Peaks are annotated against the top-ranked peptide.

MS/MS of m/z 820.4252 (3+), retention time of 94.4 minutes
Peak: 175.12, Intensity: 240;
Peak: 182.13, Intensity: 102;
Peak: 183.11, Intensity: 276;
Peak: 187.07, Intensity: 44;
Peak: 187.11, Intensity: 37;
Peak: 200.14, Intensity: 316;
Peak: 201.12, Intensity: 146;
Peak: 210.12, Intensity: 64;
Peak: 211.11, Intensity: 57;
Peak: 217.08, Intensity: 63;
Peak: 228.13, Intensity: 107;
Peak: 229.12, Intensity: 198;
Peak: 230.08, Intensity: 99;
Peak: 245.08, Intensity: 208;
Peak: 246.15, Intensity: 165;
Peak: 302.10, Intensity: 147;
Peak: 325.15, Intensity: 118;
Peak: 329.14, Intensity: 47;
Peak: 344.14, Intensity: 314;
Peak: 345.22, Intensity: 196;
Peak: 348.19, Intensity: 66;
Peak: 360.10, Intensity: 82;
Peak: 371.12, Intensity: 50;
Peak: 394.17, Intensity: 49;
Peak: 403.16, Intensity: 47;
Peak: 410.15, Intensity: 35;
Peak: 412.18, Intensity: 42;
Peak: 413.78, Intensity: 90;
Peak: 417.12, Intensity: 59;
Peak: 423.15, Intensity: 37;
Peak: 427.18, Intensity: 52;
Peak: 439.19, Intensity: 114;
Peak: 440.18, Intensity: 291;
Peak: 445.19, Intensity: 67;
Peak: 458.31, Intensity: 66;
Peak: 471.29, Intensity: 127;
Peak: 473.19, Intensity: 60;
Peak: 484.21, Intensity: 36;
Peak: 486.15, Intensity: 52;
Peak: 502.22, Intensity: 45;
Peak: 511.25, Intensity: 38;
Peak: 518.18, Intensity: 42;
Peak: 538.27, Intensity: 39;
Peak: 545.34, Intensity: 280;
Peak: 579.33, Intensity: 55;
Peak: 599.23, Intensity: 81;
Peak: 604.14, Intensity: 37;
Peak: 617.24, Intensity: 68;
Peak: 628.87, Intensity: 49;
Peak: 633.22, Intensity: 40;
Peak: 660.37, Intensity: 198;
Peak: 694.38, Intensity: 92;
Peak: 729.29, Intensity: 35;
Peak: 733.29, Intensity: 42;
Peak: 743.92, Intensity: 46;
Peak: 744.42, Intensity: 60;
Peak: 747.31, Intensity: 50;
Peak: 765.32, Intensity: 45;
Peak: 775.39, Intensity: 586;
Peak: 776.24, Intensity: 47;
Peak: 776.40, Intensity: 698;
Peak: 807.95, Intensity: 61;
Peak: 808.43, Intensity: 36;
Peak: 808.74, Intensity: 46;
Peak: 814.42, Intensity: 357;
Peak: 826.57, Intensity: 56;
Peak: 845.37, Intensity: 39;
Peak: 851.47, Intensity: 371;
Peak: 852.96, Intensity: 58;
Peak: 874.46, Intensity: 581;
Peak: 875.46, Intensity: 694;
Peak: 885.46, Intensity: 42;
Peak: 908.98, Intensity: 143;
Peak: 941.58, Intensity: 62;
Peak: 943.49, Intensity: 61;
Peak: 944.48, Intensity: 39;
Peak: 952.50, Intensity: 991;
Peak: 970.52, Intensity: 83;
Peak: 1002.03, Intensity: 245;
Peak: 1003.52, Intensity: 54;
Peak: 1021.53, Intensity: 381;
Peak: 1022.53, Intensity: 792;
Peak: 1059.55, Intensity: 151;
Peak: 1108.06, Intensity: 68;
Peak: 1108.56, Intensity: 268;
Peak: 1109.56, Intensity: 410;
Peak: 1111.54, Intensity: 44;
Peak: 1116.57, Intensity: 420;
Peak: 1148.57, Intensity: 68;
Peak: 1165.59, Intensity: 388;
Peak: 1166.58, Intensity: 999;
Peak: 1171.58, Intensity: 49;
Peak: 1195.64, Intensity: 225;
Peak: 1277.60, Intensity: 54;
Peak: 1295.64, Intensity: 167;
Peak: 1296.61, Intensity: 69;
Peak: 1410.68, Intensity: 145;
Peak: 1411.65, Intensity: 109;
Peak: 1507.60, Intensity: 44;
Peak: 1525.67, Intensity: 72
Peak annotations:
ion	m/z
y1 +R	175.12
y3 +AV	345.22
y4 +I	458.31
y7 +RVI	826.57
y7(2+)	413.78
y8 +D	941.58
y8(2+)	471.29
y10(2+) +TD	579.33
y11(2+) +V	628.87
y12(2+) +M	694.38
y13(2+) +V	743.92
y14(2+) +Q	807.95
y15(2+) +S	851.47
y16(2+) +D	908.98
y17(2+) +S	952.50
y18(2+) +V	1002.03
y19(2+) +D	1059.55
y20(2+) +N	1116.57
b2 +QV	228.13
b8	845.37
y17-18(2+)	943.49
y20-17(2+)	1108.06
b2-18	210.12
b2-17	211.11
b3-17	325.15
b4-18	439.19
b4-17	440.18
b5-18	538.27
a2	200.14
prec-18(3+)	814.42
internal-VND	329.14
y13(2+) iso1	744.42
Best match: QVNDVSDSQVMVTDDRVIIAVR
Estimated confidence: 0.99
Mods: none
Theoretical neutral mass: 2458.2486 Da
Backbone bonds with an ion: 16 of 21
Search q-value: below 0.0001
Source protein: Spore cortex protein (BATR1942_11680, A0ABM5LZT9)
Residues: 137-158
Observed mass: 2458.254 Da
Order not shown by the fragments: Q1-V2, T13-D14, R16-I18, A20-V21
Probable co-eluting peptide: LDDEGSFVDDSIVAR (2+), giving b2 229.12, y2 246.15, b3 344.14, b4 473.19, y5 545.34, b6 617.24, y7 775.39, y8 874.46, y9 1021.53, y10 1108.56, y11 1165.59

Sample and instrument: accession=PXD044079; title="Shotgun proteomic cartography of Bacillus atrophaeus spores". The biological material was derived from Bacillus atrophaeus ATCC 9372. Digestion was done with trypsin. The instrument was Q Exactive HF.